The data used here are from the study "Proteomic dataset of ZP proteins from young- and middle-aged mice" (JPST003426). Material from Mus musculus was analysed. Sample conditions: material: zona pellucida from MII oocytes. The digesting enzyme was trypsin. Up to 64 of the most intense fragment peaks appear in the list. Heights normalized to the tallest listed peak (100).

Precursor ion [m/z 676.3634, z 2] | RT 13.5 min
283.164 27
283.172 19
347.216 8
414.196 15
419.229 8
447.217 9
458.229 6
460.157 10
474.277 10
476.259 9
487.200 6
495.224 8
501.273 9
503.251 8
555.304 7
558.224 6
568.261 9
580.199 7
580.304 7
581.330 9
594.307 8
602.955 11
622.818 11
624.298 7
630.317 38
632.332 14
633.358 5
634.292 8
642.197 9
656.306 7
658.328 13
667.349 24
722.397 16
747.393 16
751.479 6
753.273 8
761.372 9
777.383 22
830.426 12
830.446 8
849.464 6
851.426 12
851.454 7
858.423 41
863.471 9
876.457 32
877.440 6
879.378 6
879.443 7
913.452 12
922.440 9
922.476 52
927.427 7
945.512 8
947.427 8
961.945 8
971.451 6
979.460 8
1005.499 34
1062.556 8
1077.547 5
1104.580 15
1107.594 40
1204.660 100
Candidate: FPK[Carbamidomethyl]AEFVEVTK (0.90)
Formula: C64H98N14O18
Error: -4.5 ppm
Source protein: Albumin (ALB, P02769)
Protein positions: 246-256
Protein's organism: Bos taurus
Precursor neutral mass: 1350.712 Da
Stretches of unproven order: T10-K11
What each peak is: int PK[Carbamidomethyl] (283.172) | int AEFV (447.217) | y4 (476.259) | b4 (501.273) | b8^2+ (503.251) | b10-H2O^2+ (594.307) | b5 (630.317) | parent-H2O^2+ (667.349) | y6 (722.397) | b6 (777.383) | y7 (851.454) | b7 (876.457) | y8 (922.476) | b8 (1005.499) | b9 (1104.580) | y9 (1107.594) | y10 (1204.660)